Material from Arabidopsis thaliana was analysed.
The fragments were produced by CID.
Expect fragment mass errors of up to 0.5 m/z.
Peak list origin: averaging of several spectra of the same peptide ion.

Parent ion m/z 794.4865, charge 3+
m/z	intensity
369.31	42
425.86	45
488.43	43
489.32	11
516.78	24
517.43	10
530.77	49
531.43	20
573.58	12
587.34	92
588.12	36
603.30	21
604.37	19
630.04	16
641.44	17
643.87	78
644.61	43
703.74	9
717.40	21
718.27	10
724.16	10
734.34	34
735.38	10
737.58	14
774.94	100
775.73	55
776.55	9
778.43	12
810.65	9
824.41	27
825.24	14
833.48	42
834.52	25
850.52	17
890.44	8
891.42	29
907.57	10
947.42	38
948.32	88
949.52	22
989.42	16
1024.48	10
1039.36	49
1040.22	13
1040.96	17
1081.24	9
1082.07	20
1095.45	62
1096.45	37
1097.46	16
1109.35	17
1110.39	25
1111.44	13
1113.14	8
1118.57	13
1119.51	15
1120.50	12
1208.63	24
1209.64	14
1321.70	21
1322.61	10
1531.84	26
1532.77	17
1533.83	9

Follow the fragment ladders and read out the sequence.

Precursor at m/z 794.4865 and 3+, hence neutral mass 2380.438 Da.

y series | from C-terminus | start H2O + H+ (19.018):
y ion 488.43: +469.41 = a gap that this step does not resolve
y ion 603.30: +114.87 = D
y ion 734.34: +131.04 = M
y ion 833.48: +99.14 = V
y ion 948.32: +114.84 = D
y ion 1095.45: +147.13 = F
y ion 1208.63: +113.18 = L/I
y ion 1321.70: +113.07 = L/I
y ion 1531.84: +210.14 = possibly L/I + P (order not shown)
Gap from the last y ion to MH+: 849.60 = possibly K(+304.21) + L/I, after taking off the terminal +304.21 (order not shown)

Series: b; read from: N-terminus; start: a proton (1.007):
b1 737.58: +736.57 = K(+304.21) with the terminal +304.21
b2 850.52: +112.94 = L/I

These singly charged ions give only part of the sequence: [+304.2054]-K[+304.2054]L(210.14 Da)LLFDVMD(469.41 Da). Mass does not tell L from I, so L stands for either.

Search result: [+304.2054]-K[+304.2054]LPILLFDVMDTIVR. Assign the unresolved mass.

- PI: calculated 210.137, observed 210.14
- TIVR: calculated 469.301, observed 469.41
Whole peptide: calculated 2380.438 Da, measured 2380.438.

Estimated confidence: firm, 99%
Ions assigned: 488.43 (y4), 603.30 (y5 +D), 734.34 (y6 +M), 833.48 (y7 +V), 948.32 (y8 +D), 1095.45 (y9 +F), 1208.63 (y10 +L), 1321.70 (y11 +L), 1531.84 (y13 +PI), 737.58 (b1 +[+304.2054]-K[+304.2054]), 850.52 (b2 +L), 425.86 (b2++), 530.77 (b4++ +PI), 587.34 (b5++ +L), 643.87 (b6++ +L), 774.94 (b8++ +FD), 824.41 (b9++ +V), 890.44 (b10++ +M), 369.31 (b1++ or y3-H2O), 717.40 (b7++ or y6-NH3), 947.42 (b11++ or b3), 489.32 (y4 M+1), 735.38 (y6 M+1), 834.52 (y7 M+1), 949.52 (y8 M+1), 1096.45 (y9 M+1), 1209.64 (y10 M+1), 1322.61 (y11 M+1), 1532.77 (y13 M+1)